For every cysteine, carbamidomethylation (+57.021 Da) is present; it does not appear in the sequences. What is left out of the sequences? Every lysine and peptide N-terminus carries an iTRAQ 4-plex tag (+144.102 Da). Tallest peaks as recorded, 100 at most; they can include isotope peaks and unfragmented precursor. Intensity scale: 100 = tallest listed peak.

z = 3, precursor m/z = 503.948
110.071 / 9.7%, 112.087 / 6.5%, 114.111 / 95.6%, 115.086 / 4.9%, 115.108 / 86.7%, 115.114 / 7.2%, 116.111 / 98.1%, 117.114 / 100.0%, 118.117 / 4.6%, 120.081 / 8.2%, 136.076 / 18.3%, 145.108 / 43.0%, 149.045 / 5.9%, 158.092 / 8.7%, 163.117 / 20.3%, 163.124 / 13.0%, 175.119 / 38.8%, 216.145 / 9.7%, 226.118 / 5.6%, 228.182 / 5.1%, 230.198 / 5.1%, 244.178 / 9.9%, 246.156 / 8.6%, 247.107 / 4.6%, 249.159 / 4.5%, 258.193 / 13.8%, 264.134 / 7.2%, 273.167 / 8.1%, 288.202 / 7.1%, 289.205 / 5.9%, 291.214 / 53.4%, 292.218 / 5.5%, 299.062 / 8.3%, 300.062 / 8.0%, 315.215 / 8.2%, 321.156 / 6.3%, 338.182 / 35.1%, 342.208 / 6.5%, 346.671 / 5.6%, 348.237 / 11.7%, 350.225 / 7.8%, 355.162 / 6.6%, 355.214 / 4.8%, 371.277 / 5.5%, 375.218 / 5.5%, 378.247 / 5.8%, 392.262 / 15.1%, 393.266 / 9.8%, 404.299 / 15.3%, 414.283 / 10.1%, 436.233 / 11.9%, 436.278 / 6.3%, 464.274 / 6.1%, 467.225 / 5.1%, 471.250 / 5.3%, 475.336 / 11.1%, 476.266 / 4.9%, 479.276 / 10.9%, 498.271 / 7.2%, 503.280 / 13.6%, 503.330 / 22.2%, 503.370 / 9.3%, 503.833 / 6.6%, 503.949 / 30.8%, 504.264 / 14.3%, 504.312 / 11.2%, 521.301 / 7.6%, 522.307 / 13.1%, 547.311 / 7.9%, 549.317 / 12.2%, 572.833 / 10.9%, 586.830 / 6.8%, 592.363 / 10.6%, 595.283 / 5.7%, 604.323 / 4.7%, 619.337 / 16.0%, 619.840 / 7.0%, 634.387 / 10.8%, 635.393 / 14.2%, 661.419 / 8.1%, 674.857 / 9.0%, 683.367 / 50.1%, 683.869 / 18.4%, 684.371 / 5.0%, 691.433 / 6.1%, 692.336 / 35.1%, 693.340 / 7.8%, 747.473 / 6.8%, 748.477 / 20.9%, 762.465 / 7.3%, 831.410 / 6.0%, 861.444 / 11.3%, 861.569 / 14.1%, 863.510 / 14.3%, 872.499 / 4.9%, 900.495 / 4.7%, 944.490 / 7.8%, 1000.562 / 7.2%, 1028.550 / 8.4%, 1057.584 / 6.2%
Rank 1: QYLLRPQEYR (very high)
PTMs: only the fixed ones; Theoretical neutral mass: 1508.8221 Da; Intensity explained: 51%; Bond coverage: 8 of 9; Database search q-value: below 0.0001; Protein: Gamma-crystallin C (Crygc, Q61597); Position in protein: 143-152; Species: Mus musculus; Measured neutral mass: 1508.822 Da
Peak identities: 112.087 R-NH3 immonium; 114.111 tag reporter; 115.108 tag reporter; 115.114 tag reporter; 116.111 tag reporter; 117.114 tag reporter; 118.117 tag reporter M+1; 136.076 Y immonium; 145.108 intact tag; 158.092 y1-NH3; 175.119 y1; 273.167 b1; 321.156 y2-NH3; 338.182 y2; 346.671 y5(2+); 355.162 PQE internal; 436.233 b2; 467.225 y3; 498.271 precursor-NH3(3+); 503.949 precursor(3+); 522.307 b7(2+); 549.317 b3; 586.830 b8(2+); 595.283 y4; 619.337 y9(2+); 619.840 y9(2+) M+1; 692.336 y5; 693.340 y5 M+1; 831.410 y6-NH3; 944.490 y7-NH3; 1057.584 y8-NH3

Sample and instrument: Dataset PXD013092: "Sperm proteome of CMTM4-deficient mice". The analysed material came from Mus musculus. Digestion protease: trypsin. Acquisition was done on Q Exactive.